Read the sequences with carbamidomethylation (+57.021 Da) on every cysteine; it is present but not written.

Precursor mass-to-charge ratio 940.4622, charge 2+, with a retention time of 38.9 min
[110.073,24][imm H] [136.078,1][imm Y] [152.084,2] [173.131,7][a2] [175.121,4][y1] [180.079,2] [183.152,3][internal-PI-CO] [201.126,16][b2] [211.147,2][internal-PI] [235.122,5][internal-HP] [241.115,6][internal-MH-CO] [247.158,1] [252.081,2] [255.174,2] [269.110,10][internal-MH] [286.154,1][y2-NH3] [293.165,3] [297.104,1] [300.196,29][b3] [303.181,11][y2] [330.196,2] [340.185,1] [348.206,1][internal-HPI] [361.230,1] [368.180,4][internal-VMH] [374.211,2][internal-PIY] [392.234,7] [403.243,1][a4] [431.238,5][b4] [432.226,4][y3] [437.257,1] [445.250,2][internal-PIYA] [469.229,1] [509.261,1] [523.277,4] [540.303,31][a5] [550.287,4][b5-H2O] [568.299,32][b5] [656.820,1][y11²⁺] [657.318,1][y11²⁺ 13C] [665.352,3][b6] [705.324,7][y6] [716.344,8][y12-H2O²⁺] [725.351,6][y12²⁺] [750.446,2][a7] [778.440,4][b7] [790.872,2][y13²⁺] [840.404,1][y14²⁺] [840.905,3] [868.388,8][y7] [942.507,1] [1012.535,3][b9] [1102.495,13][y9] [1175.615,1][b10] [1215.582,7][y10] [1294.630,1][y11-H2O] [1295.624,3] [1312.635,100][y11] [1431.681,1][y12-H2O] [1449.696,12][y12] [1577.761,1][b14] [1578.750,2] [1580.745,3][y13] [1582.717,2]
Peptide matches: {"SLVMHPIYAYGSEEQR": 0.99}
Mods: none | Molecular formula: C83H126N22O26S | Precursor mass error: +8.7 ppm | Bonds covered: 11 of 15 | Residues the ladder does not order: S1-L2, Y8-A9, G11-E13

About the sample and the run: Sample from Homo sapiens. Frag. method: HCD.